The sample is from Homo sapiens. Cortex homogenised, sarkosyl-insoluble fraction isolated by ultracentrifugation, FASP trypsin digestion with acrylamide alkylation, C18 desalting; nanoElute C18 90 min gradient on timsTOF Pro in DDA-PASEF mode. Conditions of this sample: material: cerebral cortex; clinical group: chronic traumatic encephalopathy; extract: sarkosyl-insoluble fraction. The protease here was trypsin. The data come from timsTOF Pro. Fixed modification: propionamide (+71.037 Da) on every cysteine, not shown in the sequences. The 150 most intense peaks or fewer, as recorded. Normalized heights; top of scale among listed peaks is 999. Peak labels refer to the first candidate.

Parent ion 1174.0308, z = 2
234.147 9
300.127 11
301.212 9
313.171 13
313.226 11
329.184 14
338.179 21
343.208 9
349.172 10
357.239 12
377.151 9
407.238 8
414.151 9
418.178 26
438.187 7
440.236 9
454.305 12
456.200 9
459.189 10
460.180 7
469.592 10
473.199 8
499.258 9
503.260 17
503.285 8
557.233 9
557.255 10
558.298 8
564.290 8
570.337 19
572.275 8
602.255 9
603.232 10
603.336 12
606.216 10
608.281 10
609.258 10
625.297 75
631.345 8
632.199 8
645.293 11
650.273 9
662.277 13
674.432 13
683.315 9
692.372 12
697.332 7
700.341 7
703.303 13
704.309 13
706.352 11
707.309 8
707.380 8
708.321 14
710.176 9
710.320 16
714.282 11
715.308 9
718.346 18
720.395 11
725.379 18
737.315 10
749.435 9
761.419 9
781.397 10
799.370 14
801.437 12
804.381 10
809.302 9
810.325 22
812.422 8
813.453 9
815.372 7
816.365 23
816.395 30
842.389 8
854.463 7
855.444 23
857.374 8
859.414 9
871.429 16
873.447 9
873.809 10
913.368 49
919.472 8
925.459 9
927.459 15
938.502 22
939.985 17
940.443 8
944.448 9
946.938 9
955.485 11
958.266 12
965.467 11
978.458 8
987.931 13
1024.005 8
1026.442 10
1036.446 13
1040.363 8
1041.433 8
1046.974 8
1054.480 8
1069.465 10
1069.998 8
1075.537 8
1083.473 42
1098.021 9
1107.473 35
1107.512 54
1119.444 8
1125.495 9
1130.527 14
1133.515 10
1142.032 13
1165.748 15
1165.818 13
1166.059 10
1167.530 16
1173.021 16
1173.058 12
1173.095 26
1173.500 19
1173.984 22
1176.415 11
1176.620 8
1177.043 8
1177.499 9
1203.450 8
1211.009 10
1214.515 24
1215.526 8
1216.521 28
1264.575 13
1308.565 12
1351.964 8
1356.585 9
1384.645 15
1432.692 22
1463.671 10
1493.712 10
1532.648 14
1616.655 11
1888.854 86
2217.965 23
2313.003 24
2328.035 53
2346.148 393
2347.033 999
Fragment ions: 234.147 y2, 349.172 y3, 459.189 b5, 703.303 b7, 799.370 b8-NH3, 816.395 b8, 913.368 y9, 1026.442 y10, 1083.473 y11, 1133.515 b11, 1214.515 y12, 1215.526 y12 iso1, 1264.575 b12, 1888.854 y18, 2347.033 parent
Peptide matches:
1. AGQSDPFLGM[Oxidation]IMGLGGGMDFDSK (prob. 90%)
Calculated mass: 2346.0330 Da | Backbone bonds with an ion: 9 of 22 | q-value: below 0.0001 | From protein: NAD-dependent protein deacetylase sirtuin-2 (SIRT2, Q8IXJ6) | Species: Homo sapiens | Measured neutral mass: 2346.047 Da | Order not shown by the fragments: A1-D5, P6-F7, G9-I11, G15-F20, S22-K23